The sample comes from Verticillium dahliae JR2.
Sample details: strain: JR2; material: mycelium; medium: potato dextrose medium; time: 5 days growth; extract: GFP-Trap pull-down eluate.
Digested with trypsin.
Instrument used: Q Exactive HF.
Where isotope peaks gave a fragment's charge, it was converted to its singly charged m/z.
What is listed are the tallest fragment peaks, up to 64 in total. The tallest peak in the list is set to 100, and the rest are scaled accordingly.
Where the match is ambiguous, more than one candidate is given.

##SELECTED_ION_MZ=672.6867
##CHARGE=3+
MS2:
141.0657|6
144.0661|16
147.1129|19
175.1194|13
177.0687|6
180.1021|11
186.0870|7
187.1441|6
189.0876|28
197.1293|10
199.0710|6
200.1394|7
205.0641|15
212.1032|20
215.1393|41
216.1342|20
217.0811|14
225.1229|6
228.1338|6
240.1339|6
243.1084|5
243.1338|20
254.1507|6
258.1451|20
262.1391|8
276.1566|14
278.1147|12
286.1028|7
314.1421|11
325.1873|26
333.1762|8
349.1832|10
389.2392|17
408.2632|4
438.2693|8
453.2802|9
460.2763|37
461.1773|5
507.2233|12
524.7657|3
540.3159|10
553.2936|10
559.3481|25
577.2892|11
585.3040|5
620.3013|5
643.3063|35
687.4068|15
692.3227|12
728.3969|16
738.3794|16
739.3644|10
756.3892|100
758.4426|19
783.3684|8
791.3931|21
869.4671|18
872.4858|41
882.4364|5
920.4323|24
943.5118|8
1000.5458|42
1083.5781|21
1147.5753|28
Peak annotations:
| m/z | ion |
|---|---|
| 756.3892 | b7 |
| 1000.5458 | y10 |
| 872.4858 | y8 |
| 215.1393 | internal LE-CO |
| 460.2763 | y4 |
| 643.3063 | b6 |
| 189.0876 | a2 |
| 1147.5753 | y11 |
| 325.1873 | internal PNI |
| 559.3481 | y5 |
| 1083.5781 | y11-CH4SO |
| 243.1338 | internal LE |
| 258.1451 | y2-H2O |
| 216.1342 | internal SK |
| 212.1032 | internal PN |
| 147.1129 | y1 |
| 758.4426 | y7 |
| 869.4671 | b8 |
| 389.2392 | y3 |
| 738.3794 | b7-H2O |
| 728.3969 | a7 |
| 205.0641 | internal M(ox)G |
| 687.4068 | y6 |
| 276.1566 | y2 |
| 217.0811 | b2 |
| 739.3644 | b7-NH3 |
| 453.2802 | internal KPNI |
| 438.2693 | internal PNII |
| 943.5118 | y9 |
| 186.0870 | internal AN |
| 286.1028 | b3-H2O |
| 200.1394 | internal NI-CO |
| 225.1229 | internal LE-H2O |
| 177.0687 | internal M(ox)G-CO |
| 199.0710 | b2-H2O |
| 228.1338 | internal NI |
| 243.1084 | internal GAN |
| 585.3040 | internal PNIIM(ox) |
Top hit: DTSKPNIIM(ox)GANAQVALEK
ID confidence: 0.99
Lower-ranked matches: n/a
Monoisotopic mass: 2015.0357 Da; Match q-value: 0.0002; Residues the ladder does not order: D1-T2, S3-N6